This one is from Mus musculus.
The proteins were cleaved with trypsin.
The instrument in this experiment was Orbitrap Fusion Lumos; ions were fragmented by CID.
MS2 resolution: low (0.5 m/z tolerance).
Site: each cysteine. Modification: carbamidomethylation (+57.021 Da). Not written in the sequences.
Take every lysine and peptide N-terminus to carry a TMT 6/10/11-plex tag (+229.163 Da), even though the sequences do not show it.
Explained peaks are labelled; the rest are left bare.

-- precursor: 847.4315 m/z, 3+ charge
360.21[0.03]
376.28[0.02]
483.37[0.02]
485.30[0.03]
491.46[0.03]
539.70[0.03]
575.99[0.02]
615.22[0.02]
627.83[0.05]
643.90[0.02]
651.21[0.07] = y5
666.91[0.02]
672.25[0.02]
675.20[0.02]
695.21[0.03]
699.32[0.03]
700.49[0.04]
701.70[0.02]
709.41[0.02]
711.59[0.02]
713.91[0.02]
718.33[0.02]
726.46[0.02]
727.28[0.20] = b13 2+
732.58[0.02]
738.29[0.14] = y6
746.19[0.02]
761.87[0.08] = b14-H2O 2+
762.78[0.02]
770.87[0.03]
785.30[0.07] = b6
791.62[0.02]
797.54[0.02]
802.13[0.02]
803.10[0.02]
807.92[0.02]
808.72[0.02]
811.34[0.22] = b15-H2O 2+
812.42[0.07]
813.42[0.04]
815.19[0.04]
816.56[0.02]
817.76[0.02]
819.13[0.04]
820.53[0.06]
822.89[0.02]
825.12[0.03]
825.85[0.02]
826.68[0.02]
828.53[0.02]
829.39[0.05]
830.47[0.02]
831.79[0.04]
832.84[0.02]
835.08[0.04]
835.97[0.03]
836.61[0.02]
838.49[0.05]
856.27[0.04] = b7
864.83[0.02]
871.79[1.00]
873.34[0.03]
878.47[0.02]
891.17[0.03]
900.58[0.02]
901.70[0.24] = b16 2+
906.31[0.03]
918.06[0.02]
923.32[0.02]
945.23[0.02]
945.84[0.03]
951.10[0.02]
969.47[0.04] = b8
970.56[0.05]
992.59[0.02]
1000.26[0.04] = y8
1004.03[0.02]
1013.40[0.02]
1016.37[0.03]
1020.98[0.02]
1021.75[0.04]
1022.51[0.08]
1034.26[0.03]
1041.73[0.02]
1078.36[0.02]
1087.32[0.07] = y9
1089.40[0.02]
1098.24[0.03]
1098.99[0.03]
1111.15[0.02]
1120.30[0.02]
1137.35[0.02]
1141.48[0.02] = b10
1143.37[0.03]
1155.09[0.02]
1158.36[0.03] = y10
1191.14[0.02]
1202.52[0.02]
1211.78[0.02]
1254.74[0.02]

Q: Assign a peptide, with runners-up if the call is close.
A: GTQVGIALGDLQASVYSCMGQR - 99%

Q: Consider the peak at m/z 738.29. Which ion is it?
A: The peak at m/z 738.29 is y6: the last 6 residues (SCMGQR), charge 1+.